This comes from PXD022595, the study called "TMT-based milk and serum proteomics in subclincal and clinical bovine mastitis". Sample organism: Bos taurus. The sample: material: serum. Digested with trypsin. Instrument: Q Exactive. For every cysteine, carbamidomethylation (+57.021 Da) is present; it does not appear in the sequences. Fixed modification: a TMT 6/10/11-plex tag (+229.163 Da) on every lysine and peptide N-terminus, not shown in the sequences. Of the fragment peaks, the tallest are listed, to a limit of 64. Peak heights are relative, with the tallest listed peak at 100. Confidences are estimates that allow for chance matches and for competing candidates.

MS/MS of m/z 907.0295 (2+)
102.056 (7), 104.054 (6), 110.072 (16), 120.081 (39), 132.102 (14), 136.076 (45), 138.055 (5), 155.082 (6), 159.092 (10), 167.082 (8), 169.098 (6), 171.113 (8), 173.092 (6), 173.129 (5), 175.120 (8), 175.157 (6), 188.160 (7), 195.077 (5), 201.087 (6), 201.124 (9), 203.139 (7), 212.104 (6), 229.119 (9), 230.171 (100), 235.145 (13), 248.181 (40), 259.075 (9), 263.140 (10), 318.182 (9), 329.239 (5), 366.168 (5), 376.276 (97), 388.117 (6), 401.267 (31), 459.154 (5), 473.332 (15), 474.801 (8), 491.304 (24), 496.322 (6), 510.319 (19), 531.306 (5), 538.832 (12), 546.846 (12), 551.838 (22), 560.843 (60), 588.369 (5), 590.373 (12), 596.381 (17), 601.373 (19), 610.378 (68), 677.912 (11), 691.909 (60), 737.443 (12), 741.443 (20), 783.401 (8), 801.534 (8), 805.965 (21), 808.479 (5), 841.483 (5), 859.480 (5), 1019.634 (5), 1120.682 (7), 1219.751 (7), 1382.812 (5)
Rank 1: VKDFATVYVEAI
Confidence: very high
PTMs: only the fixed ones; Chemical formula: C80[13C]8H139N15[15N]2O23; Monoisotopic mass: 1812.0439 Da; Precursor error: +0.3 ppm; Intensity explained: 49%; Source protein: Apolipoprotein A-I (APOA1, P15497); Location: 34-45; Stretches of unproven order: K2-A5
Fragment assignments: 132.102 [y1], 203.139 [y2], 329.239 [b1], 1019.634 [b5], 1120.682 [b6], 560.843 [b6^2], 1219.751 [b7], 610.378 [b7^2], 1382.812 [b8], 691.909 [b8^2], 741.443 [b9^2], 805.965 [b10^2], 841.483 [b11^2], 551.838 [b6-H2O^2], 601.373 [b7-H2O^2], 102.056 [immonium E], 120.081 [immonium F], 136.076 [immonium Y], 230.171 [tag ion]